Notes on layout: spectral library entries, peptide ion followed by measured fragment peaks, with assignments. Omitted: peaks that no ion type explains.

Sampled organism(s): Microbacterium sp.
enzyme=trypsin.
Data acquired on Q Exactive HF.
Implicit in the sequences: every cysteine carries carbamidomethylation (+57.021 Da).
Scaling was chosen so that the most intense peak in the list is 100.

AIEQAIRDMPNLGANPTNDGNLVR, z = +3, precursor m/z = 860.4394
- ion 985.504: 100 [y9]
- ion 1028.513: 49 [b9]
- ion 212.102: 33 [PN internal]
- ion 558.335: 32 [y5]
- ion 1099.554: 24 [y10]
- ion 1239.610: 24 [b11]
- ion 1227.614: 21 [y12]
- ion 897.479: 19 [b8]
- ion 888.453: 19 [y8]
- ion 1594.794: 15 [b15]
- ion 787.407: 14 [y7]
- ion 968.483: 13 [y9-NH3]
- ion 493.259: 12 [y9++]
- ion 1000.515: 12 [a9]
- ion 185.128: 11 [b2]
- ion 1409.706: 6 [b13]
- ion 1480.755: 6 [b14]
- ion 1352.685: 6 [b12]
- ion 325.186: 6 [PNL internal]
- ion 967.496: 5 [y9-H2O]
- ion 673.361: 5 [y6]
- ion 567.286: 4 [PNLGAN internal]
- ion 1170.566: 4 [y11]
- ion 1082.507: 4 [y10-NH3]
Probability correct: 0.99

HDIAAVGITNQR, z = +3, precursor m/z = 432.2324
- ion 518.267: 100 [y4]
- ion 688.373: 70 [y6]
- ion 508.250: 64 [b5]
- ion 110.071: 36 [immonium H]
- ion 437.214: 32 [b4]
- ion 664.339: 29 [b7]
- ion 175.119: 29 [y1]
- ion 253.092: 28 [b2]
- ion 417.217: 22 [y3]
- ion 366.177: 9 [b3]
- ion 304.164: 8 [b6++]
- ion 501.239: 7 [y4-NH3]
- ion 219.113: 6 [b4++]
- ion 348.165: 6 [b3-H2O]
- ion 101.071: 5 [immonium Q]
Probability correct: 0.99

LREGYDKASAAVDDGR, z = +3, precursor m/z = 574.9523
- ion 232.141: 100 [y2]
- ion 734.351: 100 [b6]
- ion 790.370: 75 [y8]
- ion 703.334: 30 [y7]
- ion 632.302: 29 [y6]
- ion 619.325: 29 [b5]
- ion 347.168: 27 [y3]
- ion 561.260: 27 [y5]
- ion 458.241: 18 [b8-H2O++]
Probability correct: 0.99